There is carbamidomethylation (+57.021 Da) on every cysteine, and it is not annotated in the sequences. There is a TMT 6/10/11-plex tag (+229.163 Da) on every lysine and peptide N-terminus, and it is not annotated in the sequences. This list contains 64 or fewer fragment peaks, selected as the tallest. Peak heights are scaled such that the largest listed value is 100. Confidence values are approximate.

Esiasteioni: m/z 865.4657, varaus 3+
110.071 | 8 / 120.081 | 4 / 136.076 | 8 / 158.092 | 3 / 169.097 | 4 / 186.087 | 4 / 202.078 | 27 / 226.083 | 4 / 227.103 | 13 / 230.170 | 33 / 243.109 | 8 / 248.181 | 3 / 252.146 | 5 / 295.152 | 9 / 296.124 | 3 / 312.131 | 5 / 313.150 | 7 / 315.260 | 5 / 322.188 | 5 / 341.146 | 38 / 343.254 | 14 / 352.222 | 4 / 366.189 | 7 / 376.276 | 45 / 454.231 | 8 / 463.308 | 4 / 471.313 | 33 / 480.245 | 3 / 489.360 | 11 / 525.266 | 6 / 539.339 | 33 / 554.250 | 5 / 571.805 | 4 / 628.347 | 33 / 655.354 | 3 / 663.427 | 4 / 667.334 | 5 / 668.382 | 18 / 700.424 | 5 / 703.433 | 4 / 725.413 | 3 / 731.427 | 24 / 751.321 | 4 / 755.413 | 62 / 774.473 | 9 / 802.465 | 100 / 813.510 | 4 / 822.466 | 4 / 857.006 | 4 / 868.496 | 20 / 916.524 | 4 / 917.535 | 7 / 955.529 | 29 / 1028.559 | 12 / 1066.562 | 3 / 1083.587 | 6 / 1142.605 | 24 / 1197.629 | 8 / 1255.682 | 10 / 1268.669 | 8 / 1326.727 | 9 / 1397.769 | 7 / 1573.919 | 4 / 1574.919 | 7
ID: LQPYAPENLAANQSISEYK, probability 99%
PTMs: only the fixed ones
Chemical formula: C111[13C]8H186N26[15N]2O36
Matched intensity: 74%
Residues the ladder does not order: P3-Y4, P6-E7
Fragment annotation:
imm. Y	136.08
AN-CO internal	158.09
AP internal	169.10
AN internal	186.09
PE internal	227.10
tag ion	230.17
NQ internal	243.11
a1	315.26
PEN internal	341.15
b1	343.25
y1	376.28
PENL internal	454.23
b2	471.31
PENLA internal	525.27
y2	539.34
y3	668.38
a4	703.43
b4	731.43
y4	755.41
a5	774.47
b5	802.47
y5	868.50
y6	955.53
b7	1028.56
y7-NH3	1066.56
y7	1083.59
b8	1142.61
y8	1197.63
b9	1255.68
y9	1268.67
b10	1326.73
b11	1397.77

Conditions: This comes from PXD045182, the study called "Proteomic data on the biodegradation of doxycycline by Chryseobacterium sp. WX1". The material is from Chryseobacterium sp. P567. Recorded for this sample: strain: WX1; material: cells; time: 24 h; medium: doxycycline degradation medium. Proteins were cut into peptides with trypsin. Acquisition details: instrument Orbitrap Exploris 480, fragmentation HCD.